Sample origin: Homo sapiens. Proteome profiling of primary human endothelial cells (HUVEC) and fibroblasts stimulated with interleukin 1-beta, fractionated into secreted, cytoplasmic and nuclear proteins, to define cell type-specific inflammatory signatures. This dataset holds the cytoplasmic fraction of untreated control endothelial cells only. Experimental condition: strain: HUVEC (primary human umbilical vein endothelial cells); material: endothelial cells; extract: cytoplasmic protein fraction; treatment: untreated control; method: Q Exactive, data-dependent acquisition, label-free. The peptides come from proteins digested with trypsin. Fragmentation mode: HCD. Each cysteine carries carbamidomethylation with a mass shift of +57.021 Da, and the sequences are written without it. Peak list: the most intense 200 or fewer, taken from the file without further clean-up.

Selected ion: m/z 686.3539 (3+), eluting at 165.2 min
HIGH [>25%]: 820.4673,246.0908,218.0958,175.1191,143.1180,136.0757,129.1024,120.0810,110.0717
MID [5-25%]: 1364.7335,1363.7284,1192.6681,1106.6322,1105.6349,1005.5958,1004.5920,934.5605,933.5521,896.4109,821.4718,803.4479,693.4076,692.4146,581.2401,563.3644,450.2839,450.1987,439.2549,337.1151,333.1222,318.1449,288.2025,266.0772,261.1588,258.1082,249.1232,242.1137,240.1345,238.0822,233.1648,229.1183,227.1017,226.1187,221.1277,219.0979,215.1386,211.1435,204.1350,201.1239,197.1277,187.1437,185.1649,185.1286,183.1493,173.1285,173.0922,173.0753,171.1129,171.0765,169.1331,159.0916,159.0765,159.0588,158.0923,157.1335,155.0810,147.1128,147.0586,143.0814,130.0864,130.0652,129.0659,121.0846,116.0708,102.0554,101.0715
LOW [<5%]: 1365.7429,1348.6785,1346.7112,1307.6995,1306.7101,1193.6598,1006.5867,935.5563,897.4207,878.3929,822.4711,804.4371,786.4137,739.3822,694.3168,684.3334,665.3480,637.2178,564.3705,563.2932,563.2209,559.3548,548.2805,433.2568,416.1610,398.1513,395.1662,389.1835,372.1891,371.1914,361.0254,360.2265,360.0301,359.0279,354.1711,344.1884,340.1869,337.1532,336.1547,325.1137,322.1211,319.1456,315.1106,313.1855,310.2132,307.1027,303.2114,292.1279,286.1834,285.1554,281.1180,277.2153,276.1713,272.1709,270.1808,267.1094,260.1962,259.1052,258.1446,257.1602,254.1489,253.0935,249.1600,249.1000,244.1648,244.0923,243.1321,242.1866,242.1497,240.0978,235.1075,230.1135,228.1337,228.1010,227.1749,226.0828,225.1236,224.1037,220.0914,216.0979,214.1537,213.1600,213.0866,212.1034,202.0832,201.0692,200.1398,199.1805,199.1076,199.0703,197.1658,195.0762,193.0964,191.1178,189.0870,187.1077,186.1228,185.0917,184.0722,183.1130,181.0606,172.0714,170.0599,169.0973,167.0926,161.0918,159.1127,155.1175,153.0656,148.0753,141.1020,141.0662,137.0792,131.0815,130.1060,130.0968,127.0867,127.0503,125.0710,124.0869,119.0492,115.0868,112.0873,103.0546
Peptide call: [Carbamyl]-MASTFIGNSTAIQELFKR [secure, 99%]
PTMs: carbamylation on the N-terminus | Calculated mass: 2056.0412 Da | Precursor error: -0.6 ppm | Intensity explained: 43% | Backbone bonds with an ion: 15 of 17 | Protein: Tubulin beta-6 chain (TUBB6, Q9BUF5) | Protein positions: 363-380 | Species: Homo sapiens | Neutral mass: 2056.040 Da
Annotated peaks: 175.1191 [y1], 303.2114 [y2], 450.2839 [y3], 563.3644 [y4], 692.4146 [y5], 820.4673 [y6], 933.5521 [y7], 1004.5920 [y8], 1105.6349 [y9], 1192.6681 [y10], 1306.7101 [y11], 1363.7284 [y12], 246.0908 [b2], 333.1222 [b3], 581.2401 [b5], 694.3168 [b6], 158.0923 [y1-NH3], 286.1834 [y2-NH3], 433.2568 [y3-NH3], 803.4479 [y6-NH3], 1346.7112 [y12-NH3], 315.1106 [b3-H2O], 416.1610 [b4-H2O], 563.2209 [b5-H2O], 147.0586 [a1], 218.0958 [a2], 259.1052 [internal GNS], 285.1554 [internal IGN], 313.1855 [internal AIQ], 318.1449 [internal STF-H2O], 336.1547 [internal STF], 371.1914 [internal IQE], 372.1891 [internal IGNS], 101.0715 [Imm-Q], 102.0554 [Imm-E], 112.0873 [Imm-R-NH3], 120.0810 [Imm-F], 121.0846 [Imm-F M+1], 219.0979 [a2 M+1], 319.1456 [internal STF-H2O M+1], 564.3705 [y4 M+1], 821.4718 [y6 M+1], 822.4711 [y6 M+2], 934.5605 [y7 M+1], 935.5563 [y7 M+2], 1005.5958 [y8 M+1], 1106.6322 [y9 M+1], 1364.7335 [y12 M+1], 1365.7429 [y12 M+2]